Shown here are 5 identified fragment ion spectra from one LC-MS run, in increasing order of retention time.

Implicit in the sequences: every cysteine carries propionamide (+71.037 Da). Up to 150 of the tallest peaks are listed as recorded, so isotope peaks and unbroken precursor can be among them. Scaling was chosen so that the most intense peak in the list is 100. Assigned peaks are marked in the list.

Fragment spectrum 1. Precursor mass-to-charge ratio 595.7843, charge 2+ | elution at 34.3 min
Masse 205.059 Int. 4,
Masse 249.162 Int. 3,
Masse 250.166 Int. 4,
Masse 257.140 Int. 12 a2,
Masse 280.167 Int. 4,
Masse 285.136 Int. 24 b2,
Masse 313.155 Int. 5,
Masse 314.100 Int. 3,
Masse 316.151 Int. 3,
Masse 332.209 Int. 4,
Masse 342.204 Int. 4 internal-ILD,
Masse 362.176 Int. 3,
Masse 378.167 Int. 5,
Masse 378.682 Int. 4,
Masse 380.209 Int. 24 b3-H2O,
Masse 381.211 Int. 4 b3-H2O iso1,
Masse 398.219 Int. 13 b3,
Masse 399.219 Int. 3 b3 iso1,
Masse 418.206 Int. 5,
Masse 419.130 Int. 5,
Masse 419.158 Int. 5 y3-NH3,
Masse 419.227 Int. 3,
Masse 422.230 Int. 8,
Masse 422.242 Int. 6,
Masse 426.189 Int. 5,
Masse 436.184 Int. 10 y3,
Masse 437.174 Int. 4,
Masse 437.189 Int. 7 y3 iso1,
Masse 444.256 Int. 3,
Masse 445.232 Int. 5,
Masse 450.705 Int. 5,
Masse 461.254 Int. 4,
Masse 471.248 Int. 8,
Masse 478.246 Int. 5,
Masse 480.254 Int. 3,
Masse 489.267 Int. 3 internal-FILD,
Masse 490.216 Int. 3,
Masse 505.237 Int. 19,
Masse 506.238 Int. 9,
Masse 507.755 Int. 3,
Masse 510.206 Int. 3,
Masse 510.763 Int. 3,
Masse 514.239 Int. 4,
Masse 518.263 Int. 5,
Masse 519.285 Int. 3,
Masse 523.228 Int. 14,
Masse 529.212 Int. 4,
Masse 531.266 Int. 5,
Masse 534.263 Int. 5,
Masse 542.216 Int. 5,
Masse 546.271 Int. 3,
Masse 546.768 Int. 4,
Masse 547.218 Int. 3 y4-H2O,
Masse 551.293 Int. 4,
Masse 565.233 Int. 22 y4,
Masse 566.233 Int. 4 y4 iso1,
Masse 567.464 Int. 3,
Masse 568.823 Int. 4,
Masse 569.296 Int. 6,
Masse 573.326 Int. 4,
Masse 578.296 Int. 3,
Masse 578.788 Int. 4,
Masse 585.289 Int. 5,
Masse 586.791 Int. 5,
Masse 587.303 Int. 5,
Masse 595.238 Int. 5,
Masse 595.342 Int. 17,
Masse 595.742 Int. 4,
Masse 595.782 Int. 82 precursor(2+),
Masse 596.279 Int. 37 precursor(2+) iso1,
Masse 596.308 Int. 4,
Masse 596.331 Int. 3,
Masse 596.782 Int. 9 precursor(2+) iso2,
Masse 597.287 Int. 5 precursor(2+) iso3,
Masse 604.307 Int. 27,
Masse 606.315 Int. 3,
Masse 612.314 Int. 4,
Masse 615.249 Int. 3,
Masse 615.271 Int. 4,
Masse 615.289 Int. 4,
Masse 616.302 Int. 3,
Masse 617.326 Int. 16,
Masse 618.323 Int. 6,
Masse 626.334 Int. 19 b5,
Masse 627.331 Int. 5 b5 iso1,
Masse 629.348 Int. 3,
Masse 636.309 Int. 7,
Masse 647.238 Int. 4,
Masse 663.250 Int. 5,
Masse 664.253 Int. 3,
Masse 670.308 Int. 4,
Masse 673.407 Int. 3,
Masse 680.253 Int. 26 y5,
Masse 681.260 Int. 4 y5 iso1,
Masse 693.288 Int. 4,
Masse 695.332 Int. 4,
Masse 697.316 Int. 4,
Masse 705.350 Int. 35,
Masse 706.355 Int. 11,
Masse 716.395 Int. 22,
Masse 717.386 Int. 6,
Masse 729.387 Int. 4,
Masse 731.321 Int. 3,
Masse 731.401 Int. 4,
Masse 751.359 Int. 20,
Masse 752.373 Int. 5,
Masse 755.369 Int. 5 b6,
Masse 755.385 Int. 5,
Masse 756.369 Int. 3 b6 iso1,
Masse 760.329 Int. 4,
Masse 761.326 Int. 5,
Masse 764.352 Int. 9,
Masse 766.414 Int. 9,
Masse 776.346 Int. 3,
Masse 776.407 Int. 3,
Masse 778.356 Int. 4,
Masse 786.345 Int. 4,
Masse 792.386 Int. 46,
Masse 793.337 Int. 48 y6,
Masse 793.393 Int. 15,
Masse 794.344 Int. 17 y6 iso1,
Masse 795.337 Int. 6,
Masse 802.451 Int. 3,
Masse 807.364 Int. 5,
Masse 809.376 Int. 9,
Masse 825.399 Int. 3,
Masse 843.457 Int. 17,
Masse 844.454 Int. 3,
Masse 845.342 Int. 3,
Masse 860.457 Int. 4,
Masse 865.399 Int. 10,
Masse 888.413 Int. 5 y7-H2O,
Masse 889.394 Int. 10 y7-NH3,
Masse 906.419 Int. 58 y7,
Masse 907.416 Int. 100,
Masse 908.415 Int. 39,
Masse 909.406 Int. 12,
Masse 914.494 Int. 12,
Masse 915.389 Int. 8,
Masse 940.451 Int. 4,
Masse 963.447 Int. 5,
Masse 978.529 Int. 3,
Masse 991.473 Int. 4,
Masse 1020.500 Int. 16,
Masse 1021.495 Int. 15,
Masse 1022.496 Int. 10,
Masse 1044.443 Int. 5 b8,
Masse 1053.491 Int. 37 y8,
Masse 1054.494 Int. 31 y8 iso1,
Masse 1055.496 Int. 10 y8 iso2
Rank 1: HFILDECDK - near certain, 99%
Calculated monoisotopic mass: 1189.5438 Da | Intensity explained: 38% | Backbone bonds with an ion: 7 of 8 | From protein: Spliceosome RNA helicase DDX39B (DDX39B, Q13838) | Residues: 192-200
Looks chimeric with: GIIDSTVSDQR (2+, m/z 595.81): 418.206 (y3), 505.237 (y4), 587.303 (b6), 604.307 (y5), 705.350 (y6), 792.386 (y7), 907.416 (y8), 1020.500 (y9)

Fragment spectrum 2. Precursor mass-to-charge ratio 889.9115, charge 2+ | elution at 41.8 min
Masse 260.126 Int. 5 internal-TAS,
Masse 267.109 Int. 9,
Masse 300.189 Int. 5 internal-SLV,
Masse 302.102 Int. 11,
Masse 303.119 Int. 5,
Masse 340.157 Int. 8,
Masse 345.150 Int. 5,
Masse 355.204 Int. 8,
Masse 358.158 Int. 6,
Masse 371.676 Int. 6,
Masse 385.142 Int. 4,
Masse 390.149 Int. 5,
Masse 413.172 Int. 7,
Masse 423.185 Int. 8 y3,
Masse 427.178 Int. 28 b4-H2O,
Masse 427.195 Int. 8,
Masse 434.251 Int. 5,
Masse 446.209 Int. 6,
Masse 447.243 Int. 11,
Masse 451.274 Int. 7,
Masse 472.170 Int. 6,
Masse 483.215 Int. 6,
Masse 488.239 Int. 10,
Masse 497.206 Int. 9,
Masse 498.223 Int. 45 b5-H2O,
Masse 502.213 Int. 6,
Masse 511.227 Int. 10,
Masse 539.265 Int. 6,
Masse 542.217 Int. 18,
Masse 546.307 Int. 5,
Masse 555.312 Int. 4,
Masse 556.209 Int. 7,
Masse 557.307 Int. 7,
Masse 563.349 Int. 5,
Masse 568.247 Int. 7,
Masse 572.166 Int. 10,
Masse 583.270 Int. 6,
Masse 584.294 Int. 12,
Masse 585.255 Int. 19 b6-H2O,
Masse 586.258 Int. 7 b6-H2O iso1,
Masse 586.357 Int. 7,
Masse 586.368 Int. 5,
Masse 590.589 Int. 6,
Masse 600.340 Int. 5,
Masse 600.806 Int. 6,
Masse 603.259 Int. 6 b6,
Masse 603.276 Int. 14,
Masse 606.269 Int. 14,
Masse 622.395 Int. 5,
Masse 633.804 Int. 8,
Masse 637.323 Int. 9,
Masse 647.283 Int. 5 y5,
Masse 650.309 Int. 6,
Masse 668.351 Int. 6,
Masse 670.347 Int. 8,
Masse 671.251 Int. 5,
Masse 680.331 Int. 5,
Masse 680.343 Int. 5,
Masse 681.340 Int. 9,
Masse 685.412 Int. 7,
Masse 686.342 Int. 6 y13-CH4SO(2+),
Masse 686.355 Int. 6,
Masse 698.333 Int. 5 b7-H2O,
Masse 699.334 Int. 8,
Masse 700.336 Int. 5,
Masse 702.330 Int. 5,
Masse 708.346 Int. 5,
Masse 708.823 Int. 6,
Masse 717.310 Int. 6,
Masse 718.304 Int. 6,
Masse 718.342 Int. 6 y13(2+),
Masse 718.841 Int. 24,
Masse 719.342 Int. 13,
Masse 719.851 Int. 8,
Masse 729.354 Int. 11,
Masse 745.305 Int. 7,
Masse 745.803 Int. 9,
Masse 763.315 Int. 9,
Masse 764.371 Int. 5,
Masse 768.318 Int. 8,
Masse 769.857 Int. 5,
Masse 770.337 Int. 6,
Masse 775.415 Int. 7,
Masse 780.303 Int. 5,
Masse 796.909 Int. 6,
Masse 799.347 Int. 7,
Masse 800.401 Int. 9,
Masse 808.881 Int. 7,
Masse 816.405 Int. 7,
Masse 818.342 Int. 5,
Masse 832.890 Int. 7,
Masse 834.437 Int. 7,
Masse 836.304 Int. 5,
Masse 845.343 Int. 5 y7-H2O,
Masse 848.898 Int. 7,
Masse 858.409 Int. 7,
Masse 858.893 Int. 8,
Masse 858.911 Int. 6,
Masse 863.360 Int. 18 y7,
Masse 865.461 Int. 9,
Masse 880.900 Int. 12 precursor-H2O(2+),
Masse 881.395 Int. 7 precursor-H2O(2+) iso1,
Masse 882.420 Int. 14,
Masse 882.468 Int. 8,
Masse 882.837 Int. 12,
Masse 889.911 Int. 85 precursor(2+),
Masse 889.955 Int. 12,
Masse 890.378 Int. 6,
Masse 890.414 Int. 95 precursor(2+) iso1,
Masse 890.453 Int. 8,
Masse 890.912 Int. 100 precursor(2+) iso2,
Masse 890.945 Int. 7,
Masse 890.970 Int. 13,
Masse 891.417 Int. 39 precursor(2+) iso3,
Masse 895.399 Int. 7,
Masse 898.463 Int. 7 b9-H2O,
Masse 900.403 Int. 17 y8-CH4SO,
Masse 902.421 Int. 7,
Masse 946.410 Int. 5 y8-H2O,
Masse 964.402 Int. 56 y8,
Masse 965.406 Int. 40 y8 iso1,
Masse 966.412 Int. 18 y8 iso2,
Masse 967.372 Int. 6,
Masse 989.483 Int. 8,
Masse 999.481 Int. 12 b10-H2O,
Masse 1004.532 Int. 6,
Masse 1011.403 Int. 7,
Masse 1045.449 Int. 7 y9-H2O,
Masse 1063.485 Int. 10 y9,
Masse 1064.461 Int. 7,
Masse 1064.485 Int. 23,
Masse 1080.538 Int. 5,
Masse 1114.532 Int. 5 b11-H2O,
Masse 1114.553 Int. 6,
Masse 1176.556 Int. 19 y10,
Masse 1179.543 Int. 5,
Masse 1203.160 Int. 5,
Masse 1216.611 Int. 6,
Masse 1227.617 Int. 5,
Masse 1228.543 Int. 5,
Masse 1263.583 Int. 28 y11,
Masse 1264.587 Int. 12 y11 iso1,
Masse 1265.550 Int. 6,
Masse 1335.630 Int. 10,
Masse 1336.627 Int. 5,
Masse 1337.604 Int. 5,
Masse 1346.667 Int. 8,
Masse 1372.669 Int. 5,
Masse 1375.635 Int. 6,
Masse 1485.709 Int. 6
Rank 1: DDITASLVTTDHSEM(ox)K - very likely, 90%
Calculated monoisotopic mass: 1777.8040 Da | Intensity explained: 46% | Backbone bonds with an ion: 8 of 15 | From protein: Tyrosine-protein phosphatase non-receptor type 23 (PTPN23, Q9H3S7) | Residues: 584-599

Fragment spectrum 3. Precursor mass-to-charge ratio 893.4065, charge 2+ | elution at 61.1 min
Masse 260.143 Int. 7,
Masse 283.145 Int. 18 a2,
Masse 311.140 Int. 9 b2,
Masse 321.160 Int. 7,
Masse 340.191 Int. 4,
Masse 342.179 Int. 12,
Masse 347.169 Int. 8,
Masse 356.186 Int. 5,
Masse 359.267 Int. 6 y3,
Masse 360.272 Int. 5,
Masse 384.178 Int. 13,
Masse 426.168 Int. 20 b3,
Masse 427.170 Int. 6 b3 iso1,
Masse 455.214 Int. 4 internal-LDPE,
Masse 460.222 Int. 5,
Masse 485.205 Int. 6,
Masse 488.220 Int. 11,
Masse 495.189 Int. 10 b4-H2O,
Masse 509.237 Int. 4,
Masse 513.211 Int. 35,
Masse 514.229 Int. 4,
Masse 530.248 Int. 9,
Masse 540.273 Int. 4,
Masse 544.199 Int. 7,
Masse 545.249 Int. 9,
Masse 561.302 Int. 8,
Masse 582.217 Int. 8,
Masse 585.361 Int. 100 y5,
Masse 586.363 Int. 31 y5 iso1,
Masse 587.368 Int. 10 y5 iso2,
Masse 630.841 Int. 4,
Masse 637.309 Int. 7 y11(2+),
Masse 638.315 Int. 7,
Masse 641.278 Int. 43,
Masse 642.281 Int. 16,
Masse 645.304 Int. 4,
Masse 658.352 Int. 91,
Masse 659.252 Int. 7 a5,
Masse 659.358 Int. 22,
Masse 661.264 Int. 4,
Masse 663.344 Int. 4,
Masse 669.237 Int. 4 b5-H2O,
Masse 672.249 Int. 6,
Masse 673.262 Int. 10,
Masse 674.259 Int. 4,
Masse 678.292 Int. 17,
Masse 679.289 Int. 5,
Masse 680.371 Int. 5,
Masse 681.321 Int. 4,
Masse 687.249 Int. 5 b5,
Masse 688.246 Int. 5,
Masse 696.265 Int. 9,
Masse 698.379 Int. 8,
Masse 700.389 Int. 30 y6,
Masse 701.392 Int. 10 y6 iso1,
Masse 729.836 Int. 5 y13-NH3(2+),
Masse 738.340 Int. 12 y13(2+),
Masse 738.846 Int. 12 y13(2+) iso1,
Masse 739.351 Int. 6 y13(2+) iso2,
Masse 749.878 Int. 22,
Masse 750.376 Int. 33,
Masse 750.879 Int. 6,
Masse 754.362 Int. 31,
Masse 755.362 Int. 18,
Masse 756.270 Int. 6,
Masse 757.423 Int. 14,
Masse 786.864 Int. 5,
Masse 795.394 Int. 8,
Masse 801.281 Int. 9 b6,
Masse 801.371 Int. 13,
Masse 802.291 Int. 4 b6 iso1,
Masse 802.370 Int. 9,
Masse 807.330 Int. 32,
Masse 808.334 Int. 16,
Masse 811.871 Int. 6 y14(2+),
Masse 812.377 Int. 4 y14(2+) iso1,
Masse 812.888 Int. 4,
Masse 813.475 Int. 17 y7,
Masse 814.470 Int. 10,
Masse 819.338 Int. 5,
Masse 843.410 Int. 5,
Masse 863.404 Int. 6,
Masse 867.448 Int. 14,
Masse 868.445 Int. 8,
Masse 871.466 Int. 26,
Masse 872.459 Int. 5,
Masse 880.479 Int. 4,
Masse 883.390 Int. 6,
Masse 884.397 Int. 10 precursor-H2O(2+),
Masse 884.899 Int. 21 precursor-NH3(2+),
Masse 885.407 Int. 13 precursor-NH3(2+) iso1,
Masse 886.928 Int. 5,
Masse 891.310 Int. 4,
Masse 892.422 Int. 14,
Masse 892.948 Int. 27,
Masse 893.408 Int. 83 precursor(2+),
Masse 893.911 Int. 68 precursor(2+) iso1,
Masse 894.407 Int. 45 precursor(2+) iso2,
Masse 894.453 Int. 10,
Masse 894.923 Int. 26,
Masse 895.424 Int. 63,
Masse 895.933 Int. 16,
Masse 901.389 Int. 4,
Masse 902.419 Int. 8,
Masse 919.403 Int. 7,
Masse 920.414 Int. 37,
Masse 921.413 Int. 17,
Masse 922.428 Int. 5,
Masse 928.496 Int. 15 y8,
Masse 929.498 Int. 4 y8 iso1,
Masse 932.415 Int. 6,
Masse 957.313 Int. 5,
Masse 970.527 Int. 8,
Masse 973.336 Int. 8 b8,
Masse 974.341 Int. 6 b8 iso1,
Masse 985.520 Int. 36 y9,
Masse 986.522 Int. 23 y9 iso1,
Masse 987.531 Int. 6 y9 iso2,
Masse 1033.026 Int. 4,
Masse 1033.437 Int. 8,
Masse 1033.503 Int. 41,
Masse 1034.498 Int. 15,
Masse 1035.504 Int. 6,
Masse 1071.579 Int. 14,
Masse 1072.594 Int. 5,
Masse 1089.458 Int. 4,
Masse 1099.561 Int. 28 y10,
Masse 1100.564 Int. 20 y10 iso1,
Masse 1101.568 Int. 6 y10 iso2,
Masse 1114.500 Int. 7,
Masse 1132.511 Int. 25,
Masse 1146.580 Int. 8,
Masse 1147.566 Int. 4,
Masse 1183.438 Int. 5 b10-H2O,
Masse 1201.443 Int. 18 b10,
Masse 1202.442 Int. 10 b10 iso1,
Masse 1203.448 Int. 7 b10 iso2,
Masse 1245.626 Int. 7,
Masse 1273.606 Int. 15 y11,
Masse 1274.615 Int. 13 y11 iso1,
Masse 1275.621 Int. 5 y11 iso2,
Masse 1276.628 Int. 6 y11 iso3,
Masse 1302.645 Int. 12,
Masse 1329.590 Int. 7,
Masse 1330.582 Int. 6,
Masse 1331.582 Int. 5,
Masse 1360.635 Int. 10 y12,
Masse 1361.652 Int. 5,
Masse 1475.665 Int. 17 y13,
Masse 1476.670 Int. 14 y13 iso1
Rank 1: YFDSCNGDLDPEIVK - near certain, 99%
Calculated monoisotopic mass: 1784.7927 Da | Intensity explained: 42% | Backbone bonds with an ion: 11 of 14 | From protein: Cyclin-dependent kinase 5 (CDK5, Q00535) | Residues: 90-104

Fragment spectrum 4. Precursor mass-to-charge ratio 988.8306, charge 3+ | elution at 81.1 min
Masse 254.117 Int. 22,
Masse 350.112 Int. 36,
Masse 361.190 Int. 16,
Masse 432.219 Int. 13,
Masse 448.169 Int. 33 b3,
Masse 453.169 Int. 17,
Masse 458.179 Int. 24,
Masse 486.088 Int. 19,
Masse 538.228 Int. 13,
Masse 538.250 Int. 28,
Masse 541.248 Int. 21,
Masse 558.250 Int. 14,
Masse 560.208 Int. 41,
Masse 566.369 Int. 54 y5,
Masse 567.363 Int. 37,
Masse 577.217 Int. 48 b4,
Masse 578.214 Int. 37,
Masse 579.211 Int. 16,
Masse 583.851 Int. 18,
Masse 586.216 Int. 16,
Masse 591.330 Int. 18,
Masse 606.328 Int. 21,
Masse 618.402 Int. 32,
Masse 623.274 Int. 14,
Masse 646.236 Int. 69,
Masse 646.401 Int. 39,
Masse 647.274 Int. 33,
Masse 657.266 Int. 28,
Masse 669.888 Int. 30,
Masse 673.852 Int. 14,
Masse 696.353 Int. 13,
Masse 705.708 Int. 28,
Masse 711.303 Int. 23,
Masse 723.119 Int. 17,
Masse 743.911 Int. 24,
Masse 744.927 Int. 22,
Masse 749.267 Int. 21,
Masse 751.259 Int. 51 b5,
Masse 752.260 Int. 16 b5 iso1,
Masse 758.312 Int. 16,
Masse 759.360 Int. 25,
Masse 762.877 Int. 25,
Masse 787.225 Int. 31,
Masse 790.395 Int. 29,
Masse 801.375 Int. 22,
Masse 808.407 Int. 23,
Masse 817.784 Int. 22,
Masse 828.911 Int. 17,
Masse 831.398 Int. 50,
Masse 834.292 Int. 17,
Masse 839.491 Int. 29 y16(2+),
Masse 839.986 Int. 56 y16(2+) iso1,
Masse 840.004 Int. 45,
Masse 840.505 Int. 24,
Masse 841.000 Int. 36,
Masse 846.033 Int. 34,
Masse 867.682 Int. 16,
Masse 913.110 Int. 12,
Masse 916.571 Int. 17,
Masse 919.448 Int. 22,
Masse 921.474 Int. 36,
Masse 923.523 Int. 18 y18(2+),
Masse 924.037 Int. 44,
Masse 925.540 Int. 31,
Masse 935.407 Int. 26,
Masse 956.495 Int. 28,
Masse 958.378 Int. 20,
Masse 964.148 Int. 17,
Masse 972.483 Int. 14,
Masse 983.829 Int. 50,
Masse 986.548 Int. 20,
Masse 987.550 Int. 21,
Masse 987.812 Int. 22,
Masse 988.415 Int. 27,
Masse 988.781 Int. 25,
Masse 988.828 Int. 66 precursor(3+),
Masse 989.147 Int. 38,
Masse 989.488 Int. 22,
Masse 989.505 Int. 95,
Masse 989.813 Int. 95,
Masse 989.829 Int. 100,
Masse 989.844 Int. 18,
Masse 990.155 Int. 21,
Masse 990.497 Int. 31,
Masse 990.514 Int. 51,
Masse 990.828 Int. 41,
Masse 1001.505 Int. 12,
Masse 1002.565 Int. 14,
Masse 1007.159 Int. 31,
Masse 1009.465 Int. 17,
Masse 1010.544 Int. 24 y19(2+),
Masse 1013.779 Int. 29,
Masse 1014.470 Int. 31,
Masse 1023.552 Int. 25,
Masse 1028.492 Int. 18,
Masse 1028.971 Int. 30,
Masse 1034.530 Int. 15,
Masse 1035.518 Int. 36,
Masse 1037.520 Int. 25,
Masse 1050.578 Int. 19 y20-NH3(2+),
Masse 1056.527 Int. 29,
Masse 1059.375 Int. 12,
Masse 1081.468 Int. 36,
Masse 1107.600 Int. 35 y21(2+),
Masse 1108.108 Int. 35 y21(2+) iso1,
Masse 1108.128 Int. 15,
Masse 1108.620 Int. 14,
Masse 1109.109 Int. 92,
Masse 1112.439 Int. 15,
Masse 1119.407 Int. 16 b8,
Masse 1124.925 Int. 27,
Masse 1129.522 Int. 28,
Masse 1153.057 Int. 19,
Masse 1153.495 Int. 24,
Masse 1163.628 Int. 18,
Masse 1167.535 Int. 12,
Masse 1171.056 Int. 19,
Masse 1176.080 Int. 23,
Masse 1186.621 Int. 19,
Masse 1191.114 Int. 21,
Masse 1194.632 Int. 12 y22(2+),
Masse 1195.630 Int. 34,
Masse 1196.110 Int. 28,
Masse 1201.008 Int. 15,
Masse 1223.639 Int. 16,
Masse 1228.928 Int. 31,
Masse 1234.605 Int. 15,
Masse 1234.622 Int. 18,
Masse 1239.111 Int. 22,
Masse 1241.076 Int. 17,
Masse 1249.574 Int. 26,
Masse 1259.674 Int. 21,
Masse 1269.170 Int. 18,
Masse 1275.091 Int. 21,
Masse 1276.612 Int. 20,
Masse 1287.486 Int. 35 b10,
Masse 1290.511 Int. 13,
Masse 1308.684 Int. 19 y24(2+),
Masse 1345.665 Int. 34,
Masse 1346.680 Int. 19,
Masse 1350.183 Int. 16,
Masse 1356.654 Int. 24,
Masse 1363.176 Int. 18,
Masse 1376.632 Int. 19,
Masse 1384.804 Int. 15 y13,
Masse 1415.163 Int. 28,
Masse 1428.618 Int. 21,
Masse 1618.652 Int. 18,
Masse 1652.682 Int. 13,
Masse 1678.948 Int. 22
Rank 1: CCVECPPCPAPPVAGPSVFLFPPKPK - very likely, 90%
Calculated monoisotopic mass: 2963.4570 Da | Intensity explained: 14% | Backbone bonds with an ion: 9 of 25 | From protein: Immunoglobulin heavy constant gamma 2 (IGHG2, P01859) | Residues: 102-127

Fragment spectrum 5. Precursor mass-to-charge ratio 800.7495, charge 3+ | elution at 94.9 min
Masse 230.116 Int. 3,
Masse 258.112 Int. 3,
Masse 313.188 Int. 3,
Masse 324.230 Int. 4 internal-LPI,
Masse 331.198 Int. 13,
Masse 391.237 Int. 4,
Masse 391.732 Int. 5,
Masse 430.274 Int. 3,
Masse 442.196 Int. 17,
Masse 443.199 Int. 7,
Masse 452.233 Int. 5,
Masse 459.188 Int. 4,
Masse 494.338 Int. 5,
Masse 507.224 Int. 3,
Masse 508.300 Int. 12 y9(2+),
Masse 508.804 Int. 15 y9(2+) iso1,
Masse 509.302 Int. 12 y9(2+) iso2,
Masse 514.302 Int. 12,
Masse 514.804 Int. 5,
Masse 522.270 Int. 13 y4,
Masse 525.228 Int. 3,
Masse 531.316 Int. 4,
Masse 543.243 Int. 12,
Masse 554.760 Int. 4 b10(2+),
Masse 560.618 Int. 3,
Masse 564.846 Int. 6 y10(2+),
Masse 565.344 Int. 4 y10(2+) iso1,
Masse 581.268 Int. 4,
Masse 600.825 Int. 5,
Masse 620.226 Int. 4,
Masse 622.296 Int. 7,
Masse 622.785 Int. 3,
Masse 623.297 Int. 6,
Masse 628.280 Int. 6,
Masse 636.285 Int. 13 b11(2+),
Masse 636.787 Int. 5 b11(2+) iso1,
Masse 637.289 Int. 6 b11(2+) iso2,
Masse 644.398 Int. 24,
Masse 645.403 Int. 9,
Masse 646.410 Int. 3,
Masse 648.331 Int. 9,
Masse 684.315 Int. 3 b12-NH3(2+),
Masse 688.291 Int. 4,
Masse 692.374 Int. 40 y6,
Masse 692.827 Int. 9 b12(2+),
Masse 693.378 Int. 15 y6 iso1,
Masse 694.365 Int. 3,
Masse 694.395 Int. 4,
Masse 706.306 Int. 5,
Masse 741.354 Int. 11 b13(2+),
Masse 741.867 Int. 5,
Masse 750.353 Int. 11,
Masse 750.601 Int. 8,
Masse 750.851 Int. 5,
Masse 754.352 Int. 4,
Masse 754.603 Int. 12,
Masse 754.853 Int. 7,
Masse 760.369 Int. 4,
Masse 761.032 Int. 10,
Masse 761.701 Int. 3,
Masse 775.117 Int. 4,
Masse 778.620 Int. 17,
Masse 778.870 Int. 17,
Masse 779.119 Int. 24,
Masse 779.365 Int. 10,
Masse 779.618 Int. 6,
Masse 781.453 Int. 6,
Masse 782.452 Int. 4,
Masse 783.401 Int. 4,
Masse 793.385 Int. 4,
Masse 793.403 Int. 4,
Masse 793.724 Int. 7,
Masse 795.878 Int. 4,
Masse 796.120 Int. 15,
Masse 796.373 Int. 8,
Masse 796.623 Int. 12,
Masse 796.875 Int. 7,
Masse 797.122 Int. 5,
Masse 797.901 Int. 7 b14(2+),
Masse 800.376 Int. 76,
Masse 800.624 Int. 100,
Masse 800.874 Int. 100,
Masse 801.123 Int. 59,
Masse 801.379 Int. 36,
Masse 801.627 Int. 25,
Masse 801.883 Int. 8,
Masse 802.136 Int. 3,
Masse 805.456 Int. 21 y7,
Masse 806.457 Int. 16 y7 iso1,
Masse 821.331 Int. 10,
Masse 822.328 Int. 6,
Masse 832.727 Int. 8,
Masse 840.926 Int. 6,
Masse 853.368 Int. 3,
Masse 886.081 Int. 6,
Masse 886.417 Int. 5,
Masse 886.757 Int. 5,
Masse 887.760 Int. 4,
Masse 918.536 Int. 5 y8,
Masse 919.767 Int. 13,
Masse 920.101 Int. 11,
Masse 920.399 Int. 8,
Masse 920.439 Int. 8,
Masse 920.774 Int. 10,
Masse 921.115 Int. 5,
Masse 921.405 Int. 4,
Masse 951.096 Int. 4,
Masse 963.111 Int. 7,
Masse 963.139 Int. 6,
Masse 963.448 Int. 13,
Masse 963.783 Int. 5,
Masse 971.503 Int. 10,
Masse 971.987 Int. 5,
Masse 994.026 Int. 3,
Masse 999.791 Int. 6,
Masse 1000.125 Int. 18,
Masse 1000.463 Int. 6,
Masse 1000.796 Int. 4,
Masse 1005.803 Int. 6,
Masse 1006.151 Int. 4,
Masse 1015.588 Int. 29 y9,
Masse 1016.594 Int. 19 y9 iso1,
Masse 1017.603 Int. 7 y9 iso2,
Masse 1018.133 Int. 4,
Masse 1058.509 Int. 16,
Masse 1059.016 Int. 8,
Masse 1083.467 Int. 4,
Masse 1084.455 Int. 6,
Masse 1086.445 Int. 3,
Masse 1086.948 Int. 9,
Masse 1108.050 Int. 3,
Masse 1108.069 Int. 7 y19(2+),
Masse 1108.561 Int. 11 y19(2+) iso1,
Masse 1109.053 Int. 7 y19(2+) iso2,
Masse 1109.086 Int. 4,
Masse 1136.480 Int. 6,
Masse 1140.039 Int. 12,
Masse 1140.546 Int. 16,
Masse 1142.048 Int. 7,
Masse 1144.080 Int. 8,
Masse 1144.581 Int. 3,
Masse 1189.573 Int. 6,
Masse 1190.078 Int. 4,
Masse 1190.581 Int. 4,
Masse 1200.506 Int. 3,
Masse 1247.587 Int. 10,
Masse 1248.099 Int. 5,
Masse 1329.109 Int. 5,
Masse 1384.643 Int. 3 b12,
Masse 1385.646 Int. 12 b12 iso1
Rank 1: IANDNSLNHEYLPILGLAEFR at M+1 - very likely, 90%
Calculated monoisotopic mass: 2398.2281 Da | Intensity explained: 21% | Backbone bonds with an ion: 8 of 20
Looks chimeric with: SPQETYDVYCYVDHLDGDVFHLTVPSK (4+, m/z 800.37): 331.198 (y3), 442.196 (b4), 531.316 (y5), 543.243 (b5), 644.398 (y6), 706.306 (b6), 781.453 (y7), 821.331 (b7), 920.399 (b8), 1083.467 (b9)

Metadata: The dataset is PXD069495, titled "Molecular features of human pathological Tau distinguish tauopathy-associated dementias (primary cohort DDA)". The biological source of the sample is Homo sapiens. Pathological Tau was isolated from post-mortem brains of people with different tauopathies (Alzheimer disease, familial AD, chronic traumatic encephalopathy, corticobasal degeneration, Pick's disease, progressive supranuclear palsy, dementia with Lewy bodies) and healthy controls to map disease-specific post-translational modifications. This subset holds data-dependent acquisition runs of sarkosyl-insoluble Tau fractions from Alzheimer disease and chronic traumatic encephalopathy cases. Experimental condition: material: cerebral cortex; clinical group: chronic traumatic encephalopathy; extract: sarkosyl-insoluble fraction. The proteins underwent trypsin digestion. These spectra were measured on timsTOF Pro.